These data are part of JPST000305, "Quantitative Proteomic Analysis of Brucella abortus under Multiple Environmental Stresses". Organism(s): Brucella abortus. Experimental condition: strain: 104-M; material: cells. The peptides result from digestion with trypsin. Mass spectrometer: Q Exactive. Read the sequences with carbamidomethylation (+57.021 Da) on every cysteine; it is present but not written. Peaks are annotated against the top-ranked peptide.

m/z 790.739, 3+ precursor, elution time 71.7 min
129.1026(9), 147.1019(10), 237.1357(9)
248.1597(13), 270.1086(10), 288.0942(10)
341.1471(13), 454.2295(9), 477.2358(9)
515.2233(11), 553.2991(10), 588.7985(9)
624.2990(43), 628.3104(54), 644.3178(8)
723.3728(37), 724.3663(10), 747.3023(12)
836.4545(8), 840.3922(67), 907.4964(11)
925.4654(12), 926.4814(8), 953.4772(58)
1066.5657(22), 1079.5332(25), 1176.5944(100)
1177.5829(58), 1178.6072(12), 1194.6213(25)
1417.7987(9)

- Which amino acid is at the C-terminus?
  Lysine, i.e. K.

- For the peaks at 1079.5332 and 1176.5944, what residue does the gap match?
  They sit 97.0612 apart, and that matches proline (P) (residue mass 97.0528).

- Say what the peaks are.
  y2 at 248.1597, y4 at 477.2358, y5 at 624.2990, y6 at 723.3728, y7 at 836.4545, y8 at 907.4964, y10 at 1079.5332, y11 at 1176.5944, y11²⁺ at 588.7985, b2 at 237.1357, b4 at 515.2233, b5 at 628.3104, b7 at 840.3922, b8 at 953.4772, b9 at 1066.5657, b10 at 1194.6213, y1-H2O at 129.1026, y12-NH3²⁺ at 644.3178, b10-NH3 at 1177.5829, int. PGD at 270.1086, int. PGDA at 341.1471, int. PGDAL at 454.2295, int. PGDALV at 553.2991

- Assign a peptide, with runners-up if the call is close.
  {"HVYDLPDLLQPGDALVFNDTK": "99%"}

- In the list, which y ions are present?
  y2, y4, y5, y6, y7, y8, y10 and y11.